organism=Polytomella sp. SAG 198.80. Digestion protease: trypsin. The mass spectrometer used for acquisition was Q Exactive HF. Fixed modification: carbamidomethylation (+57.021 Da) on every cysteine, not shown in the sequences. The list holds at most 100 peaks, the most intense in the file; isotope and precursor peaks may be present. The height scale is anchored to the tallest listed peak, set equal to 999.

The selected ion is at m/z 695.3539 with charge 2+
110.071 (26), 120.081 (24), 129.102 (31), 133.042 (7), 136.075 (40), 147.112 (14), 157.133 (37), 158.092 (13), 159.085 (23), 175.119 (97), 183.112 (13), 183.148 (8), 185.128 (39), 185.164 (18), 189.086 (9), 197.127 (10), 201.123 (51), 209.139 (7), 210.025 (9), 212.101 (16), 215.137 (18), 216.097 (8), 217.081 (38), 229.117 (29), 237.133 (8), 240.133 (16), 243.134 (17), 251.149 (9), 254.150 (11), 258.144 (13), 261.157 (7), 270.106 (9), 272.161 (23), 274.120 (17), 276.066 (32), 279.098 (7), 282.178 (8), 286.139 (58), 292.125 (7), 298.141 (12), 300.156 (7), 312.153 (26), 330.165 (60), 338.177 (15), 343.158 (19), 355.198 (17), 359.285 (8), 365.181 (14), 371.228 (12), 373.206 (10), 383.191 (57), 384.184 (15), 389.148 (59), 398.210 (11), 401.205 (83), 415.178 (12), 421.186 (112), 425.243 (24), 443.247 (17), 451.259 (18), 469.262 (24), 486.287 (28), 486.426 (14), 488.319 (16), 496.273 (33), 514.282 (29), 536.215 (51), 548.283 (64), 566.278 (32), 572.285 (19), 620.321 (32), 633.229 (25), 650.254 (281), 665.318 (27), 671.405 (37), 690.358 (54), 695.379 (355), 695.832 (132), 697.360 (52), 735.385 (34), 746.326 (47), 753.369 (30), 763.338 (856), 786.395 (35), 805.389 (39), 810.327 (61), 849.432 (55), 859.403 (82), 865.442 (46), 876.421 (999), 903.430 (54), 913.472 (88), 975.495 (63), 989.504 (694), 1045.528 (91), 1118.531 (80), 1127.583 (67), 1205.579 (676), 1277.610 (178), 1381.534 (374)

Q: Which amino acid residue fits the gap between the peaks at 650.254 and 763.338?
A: Subtraction gives 113.084, which matches the residue mass of leucine or isoleucine (L/I) (113.084).

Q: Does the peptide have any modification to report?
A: None.

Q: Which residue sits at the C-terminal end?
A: R, that is, arginine.

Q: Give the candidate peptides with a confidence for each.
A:
1. LASELLLNDMDR: very high, 99%

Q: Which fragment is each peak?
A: 157.133 -> a2, 158.092 -> y1-NH3, 175.119 -> y1, 185.128 -> b2, 189.086 -> internal SE-CO, 215.137 -> internal EL-CO, 217.081 -> internal SE, 243.134 -> internal EL, 254.150 -> b3-H2O, 272.161 -> b3, 312.153 -> internal SEL-H2O, 330.165 -> internal SEL, 343.158 -> internal LND, 373.206 -> a4, 383.191 -> b4-H2O, 401.205 -> b4, 421.186 -> y3, 443.247 -> internal SELL, 486.287 -> a5, 496.273 -> b5-H2O, 514.282 -> b5, 536.215 -> y4, 633.229 -> y5-NH3, 650.254 -> y5, 763.338 -> y6, 859.403 -> y7-NH3, 876.421 -> y7, 989.504 -> y8, 1205.579 -> y10